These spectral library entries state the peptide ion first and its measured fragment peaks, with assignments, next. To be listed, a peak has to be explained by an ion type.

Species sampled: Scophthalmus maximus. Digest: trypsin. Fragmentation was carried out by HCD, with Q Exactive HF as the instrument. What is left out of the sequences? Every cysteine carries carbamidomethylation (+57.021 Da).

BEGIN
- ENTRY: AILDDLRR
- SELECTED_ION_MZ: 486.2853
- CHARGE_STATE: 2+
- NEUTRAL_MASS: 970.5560
Product m/z         relative abundance  label
112.087             9                   imm(R-NH3)
157.133             100                 a2
175.119             53                  y1
185.128             44                  b2
201.124             34                  int. LD-CO
229.118             36                  int. LD
280.169             57                  y4++
298.214             4                   b3
337.682             6                   y5++
344.145             60                  int. LDD
385.713             5                   y6-NH3++
394.225             37                  y6++
413.241             3                   b4
427.278             4                   y3-NH3
444.305             14                  y3
450.768             16                  y7++
457.233             3                   int. ILDD
477.281             8                   precursor-H2O++
500.275             4                   a5
528.265             5                   b5
542.304             7                   y4-NH3
559.330             10                  y4
656.346             6                   y5-H2O
657.333             25                  y5-NH3
674.360             15                  y5
769.436             12                  y6-H2O
770.417             50                  y6-NH3
787.443             22                  y6
797.450             16                  b7
END
Probability: 0.95

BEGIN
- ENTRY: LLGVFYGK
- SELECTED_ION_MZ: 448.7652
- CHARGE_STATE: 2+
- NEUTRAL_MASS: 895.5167
Product m/z         relative abundance  label
120.081             29                  imm(F)
129.102             13                  y1-H2O
130.086             5                   y1-NH3
136.076             16                  imm(Y)
143.118             4                   int. LG-CO
147.113             10                  y1
171.113             3                   int. LG
186.124             4                   y2-H2O
199.180             79                  a2
204.134             22                  y2
227.175             21                  b2
270.184             3                   int. LGV
284.197             5                   b3
304.166             18                  int. GVF
367.198             29                  y3
467.230             3                   int. GVFY
514.267             21                  y4
613.337             6                   y5
670.355             100                 y6
783.438             34                  y7
END
Probability: 0.99